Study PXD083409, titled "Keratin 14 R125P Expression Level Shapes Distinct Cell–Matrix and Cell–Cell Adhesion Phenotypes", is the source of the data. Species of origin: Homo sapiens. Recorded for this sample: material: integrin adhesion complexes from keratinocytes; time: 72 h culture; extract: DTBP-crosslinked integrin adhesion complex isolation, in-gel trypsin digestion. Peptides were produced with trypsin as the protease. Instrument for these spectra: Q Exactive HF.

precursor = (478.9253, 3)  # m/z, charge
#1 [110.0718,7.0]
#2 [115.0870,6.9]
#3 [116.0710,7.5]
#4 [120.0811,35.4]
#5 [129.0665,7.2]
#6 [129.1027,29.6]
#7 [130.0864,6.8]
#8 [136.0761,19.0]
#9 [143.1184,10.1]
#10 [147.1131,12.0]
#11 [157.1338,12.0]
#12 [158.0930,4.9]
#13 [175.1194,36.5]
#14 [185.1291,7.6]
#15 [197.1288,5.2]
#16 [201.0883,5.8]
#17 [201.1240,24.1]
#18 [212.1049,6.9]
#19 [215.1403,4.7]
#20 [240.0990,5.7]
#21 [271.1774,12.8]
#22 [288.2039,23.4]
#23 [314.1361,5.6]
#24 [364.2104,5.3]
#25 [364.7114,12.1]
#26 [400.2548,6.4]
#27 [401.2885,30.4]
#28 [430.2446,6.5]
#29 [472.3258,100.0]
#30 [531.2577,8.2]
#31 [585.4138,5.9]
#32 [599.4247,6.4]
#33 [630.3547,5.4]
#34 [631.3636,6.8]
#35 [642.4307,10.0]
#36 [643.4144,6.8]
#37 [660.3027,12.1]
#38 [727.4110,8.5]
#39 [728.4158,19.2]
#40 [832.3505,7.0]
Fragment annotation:
imm(Y) 136.0761
IA-CO internal 157.1338
y(1)-NH3+ 158.0930
y(1)+ 175.1194
IA internal 185.1291
b(2)-H2O+ 240.0990
y(2)-NH3+ 271.1774
y(2)+ 288.2039
y(3)+ 401.2885
y(4)+ 472.3258
b(4)-H2O+ 531.2577
y(5)+ 585.4138
y(6)+ 642.4307
b(5)-H2O+ 660.3027
b(7)-H2O+ 832.3505
Best hit: EQKYEDGIALLR
Confidence: high
Modified residues: none | Theoretical neutral mass: 1433.7514 Da | Mass error: +1.8 ppm | Matched intensity: 53% | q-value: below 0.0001 | Protein match: Anaphase-promoting complex subunit 7 (ANAPC7, Q9UJX3) | Location: 455-466 | Species: Homo sapiens | Neutral mass: 1433.754 Da | Order taken from the database: E1-D6